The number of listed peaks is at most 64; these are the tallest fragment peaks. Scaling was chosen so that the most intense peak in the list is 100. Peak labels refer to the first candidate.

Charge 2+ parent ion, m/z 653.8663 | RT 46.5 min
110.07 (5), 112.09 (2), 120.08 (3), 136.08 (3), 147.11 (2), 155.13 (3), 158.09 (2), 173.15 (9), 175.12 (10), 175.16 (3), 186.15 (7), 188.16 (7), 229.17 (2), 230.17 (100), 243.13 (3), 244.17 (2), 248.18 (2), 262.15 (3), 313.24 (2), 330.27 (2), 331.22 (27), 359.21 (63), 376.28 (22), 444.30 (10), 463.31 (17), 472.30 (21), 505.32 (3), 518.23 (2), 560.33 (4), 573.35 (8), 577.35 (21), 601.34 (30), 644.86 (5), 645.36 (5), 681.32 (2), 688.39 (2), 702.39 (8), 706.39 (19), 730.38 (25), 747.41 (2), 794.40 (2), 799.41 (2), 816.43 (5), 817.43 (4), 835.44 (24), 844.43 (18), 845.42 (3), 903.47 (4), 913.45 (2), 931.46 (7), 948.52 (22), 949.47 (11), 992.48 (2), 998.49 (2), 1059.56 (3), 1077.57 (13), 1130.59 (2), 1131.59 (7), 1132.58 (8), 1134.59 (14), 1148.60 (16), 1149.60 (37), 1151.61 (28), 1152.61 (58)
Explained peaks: 230.17: tag ion; 243.13: int(IE); 331.22: a(1); 359.21: b(1); 376.28: y(1); 444.30: a(2); 463.31: y(2); 472.30: b(2); 560.33: y(3)-NH3; 573.35: a(3); 577.35: y(3); 601.34: b(3); 644.86: p-H2O++; 645.36: p-NH3++; 688.39: y(4)-H2O; 702.39: a(4); 706.39: y(4); 730.38: b(4); 816.43: a(5); 817.43: y(5)-H2O; 835.44: y(5); 844.43: b(5); 903.47: a(6); 913.45: b(6)-H2O; 931.46: b(6); 948.52: y(6)
Suggested sequence: [TMT6plex]-EIEENSK[TMT6plex] (secure)
Chemical formula: C50[13C]8H97N11[15N]2O20
Theoretical neutral mass: 1305.7182 Da
Precursor error: -0.1 ppm
Bond coverage: 6 of 6
Protein: Ciz1 zinc finger protein, isoform A (Ciz1, Q9VT61)
Protein positions: 526-532
Species: Drosophila melanogaster
Neutral mass: 1305.718 Da

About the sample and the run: In terms of species, the sample is from Drosophila melanogaster. Experimental condition: extract: iPOND streptavidin pull-down of EdU-labelled nascent chromatin; multiplexed conditions: EdU pulse and thymidine chase replicates. Enzyme used for proteolysis: trypsin. Ions fragmented via HCD.